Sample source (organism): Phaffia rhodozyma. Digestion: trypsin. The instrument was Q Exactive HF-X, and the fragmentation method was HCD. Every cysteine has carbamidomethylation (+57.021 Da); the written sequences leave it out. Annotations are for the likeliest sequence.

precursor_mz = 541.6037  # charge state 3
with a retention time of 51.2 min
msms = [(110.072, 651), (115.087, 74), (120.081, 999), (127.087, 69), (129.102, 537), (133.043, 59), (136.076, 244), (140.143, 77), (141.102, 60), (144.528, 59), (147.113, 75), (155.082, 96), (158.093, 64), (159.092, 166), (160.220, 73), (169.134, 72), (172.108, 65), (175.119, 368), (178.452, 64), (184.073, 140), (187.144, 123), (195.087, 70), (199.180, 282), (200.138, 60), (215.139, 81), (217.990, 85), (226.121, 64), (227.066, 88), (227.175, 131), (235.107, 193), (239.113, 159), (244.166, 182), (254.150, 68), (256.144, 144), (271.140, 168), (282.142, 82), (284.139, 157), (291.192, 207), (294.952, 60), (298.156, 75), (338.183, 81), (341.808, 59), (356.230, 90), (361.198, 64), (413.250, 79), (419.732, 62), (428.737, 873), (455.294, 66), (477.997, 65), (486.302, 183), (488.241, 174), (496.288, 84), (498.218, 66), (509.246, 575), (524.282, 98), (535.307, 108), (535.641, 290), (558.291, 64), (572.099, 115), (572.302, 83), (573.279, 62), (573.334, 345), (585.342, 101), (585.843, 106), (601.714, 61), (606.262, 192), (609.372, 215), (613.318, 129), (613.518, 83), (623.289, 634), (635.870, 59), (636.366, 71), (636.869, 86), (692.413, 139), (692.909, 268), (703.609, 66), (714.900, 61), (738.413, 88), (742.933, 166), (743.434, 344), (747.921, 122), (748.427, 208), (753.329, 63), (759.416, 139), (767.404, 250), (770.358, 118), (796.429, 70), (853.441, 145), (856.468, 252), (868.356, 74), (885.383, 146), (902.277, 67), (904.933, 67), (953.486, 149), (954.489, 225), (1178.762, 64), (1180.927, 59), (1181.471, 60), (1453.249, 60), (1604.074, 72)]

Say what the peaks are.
[(120.081, "Imm-F"), (623.289, "y5"), (509.246, "y4"), (175.119, "y1"), (136.076, "Imm-Y"), (609.372, "b5"), (606.262, "y5-NH3"), (885.383, "y7"), (853.441, "b7"), (770.358, "y6"), (356.230, "b2"), (738.413, "b6"), (496.288, "int. K(+114.04)GPV"), (338.183, "y2"), (413.250, "b3"), (868.356, "y7-NH3"), (254.150, "int. GPV"), (361.198, "b6-NH3^2"), (158.093, "y1-NH3"), (753.329, "y6-NH3")]

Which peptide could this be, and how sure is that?
IK(+114.04)GPVEDFNGNYR
Estimated confidence: 99%
Alternative assignments: none close

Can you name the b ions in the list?
b2, b3, b5, b6 and b7.